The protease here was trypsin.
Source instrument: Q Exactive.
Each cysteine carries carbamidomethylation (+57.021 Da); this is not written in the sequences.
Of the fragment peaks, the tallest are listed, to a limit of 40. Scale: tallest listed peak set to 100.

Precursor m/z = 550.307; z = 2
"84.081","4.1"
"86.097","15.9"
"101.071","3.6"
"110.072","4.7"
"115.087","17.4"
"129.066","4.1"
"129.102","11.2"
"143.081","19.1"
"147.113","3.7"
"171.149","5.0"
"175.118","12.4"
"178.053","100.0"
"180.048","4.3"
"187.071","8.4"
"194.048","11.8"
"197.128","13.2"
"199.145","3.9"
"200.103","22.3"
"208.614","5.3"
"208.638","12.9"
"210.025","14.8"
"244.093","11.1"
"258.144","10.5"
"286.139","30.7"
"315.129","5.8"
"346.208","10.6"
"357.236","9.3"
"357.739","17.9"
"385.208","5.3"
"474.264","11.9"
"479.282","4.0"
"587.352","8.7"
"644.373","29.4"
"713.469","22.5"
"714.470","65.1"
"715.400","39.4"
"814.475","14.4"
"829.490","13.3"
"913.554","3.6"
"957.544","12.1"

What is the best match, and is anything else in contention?
#1 ADVVAGLGAAQK, firm, 99%

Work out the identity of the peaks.
immonium K-NH3 at 84.081; immonium L/I at 86.097; immonium Q at 101.071; y1-H2O at 129.102; y1 at 147.113; b2 at 187.071; int. GAA at 200.103; a3 at 258.144; b3 at 286.139; y3 at 346.208; b4 at 385.208; y5 at 474.264; y6 at 587.352; y7 at 644.373; y8 at 715.400; y9 at 814.475; y10 at 913.554